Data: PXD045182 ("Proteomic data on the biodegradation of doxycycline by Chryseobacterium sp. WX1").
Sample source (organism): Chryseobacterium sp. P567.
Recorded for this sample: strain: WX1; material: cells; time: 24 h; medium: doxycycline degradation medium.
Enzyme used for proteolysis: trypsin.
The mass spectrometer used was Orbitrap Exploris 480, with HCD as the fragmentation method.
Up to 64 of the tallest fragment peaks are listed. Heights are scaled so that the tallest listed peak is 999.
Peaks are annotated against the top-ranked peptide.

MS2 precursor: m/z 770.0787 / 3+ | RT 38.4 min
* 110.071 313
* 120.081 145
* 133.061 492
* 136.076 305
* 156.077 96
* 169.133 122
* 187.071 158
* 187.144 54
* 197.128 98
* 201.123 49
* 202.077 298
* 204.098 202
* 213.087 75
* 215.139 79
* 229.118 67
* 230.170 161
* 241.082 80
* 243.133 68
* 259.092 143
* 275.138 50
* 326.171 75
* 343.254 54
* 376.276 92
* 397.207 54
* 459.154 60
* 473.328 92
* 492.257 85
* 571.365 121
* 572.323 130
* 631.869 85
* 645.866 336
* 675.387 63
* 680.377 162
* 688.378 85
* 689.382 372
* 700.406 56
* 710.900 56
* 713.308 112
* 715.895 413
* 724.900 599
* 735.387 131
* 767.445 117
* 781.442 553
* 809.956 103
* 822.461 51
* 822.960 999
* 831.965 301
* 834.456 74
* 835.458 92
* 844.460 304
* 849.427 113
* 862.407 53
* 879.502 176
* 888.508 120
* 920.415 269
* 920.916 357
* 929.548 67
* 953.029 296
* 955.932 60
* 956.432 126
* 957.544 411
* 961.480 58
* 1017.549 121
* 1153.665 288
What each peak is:
133.061	y1 +N
204.098	y2 +A
275.138	y3 +A
343.254	b1 +[+229.1629]-L
571.365	b3 +ID
700.406	b4 +E
844.460	b6 +SG
957.544	b7 +L
1153.665	b9 +PV
645.866	b10++ +H
689.382	b11++ +S
724.900	b12++ +A
781.442	b13++ +I
831.965	b14++ +T
888.508	b15++ +L
953.029	b16++ +E
1017.549	b17++ +E
187.071	y2-NH3
680.377	b11-H2O++
715.895	b12-H2O++
822.960	b14-H2O++
879.502	b15-H2O++
929.548	a7
169.133	internal-PV-CO
187.144	internal-IT-CO
197.128	internal-PV
201.123	internal-ID-CO
215.139	internal-IT
229.118	internal-ID
241.082	internal-EE-H2O
243.133	internal-LE
259.092	internal-EE
492.257	internal-PVHSA
110.071	immonium H
230.170	tag ion
Best match: [+229.1629]-LIDESGLPVHSAITLEEAAN
Match confidence: 0.99
Competing matches: n/a
Formula: C98[13C]4H167N24[15N]O35 | Theoretical neutral mass: 2307.2161 Da | Error: -0.8 ppm | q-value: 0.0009 | Peptide ends: one end was not made by the enzyme